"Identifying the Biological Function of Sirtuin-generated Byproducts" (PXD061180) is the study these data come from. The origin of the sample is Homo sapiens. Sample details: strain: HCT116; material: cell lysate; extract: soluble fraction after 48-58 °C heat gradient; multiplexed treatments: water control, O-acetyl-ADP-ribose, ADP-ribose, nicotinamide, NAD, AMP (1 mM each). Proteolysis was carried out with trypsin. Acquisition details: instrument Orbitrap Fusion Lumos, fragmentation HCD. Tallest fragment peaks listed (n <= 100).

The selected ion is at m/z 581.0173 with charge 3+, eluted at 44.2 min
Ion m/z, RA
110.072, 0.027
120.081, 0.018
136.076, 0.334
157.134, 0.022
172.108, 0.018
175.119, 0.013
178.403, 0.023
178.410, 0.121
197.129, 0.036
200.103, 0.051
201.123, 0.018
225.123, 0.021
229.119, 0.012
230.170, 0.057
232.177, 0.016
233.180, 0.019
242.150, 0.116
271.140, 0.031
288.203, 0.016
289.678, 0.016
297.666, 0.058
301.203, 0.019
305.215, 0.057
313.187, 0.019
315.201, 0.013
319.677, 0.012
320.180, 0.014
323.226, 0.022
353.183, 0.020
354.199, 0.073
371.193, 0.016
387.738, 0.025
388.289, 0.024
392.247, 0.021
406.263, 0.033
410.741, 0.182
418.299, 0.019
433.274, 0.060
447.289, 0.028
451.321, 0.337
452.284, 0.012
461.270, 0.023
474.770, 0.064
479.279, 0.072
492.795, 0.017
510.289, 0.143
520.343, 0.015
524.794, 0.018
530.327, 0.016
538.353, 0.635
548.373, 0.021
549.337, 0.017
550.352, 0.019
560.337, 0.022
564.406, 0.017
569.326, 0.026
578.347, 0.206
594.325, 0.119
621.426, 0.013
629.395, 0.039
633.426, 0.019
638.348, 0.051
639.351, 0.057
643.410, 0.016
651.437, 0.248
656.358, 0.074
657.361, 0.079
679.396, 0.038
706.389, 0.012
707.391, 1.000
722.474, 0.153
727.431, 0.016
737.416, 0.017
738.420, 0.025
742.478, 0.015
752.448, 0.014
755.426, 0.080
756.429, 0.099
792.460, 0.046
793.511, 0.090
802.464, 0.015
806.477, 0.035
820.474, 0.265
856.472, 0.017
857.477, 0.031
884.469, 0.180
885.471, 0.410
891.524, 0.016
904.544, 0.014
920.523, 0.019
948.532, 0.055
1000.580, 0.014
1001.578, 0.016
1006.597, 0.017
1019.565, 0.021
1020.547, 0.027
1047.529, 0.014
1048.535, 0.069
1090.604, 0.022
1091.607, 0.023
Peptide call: (+304.21)-SSVEIQAALSK(+304.21)
Match probability: 0.99
Modified residues: a TMTpro tag on the N-terminus and a TMTpro tag on K11
Precursor error: +1.3 ppm
Share of listed intensity explained: 53%
Protein: DNA replication licensing factor MCM3 (MCM3, P25205)
Location: 781-791
Protein's organism: Homo sapiens
Measured neutral mass: 1740.030 Da
Termini: one end was not made by the enzyme
Order not shown by the fragments: none
Peak annotations:
707.39 b4
538.35 y2
451.32 y1
820.47 b5
651.44 y3
578.35 b3
722.47 y4
242.15 int. IQ
793.51 y5
479.28 b2
305.22 tag ion
948.53 b6
200.10 int. QA
679.40 a4
271.14 int. QAA
461.27 b2-H2O
1091.61 b8 iso1
560.34 b3-H2O
1090.60 b8
392.25 b1
1019.57 b7
353.18 int. EIQ-H2O
550.35 a3
633.43 y3-H2O
313.19 int. IQA
201.12 int. LS
172.11 int. QA-CO
371.19 int. EIQ
802.46 b5-H2O
520.34 y2-H2O
904.54 y6-NH3
229.12 int. VE
452.28 y6-H2O++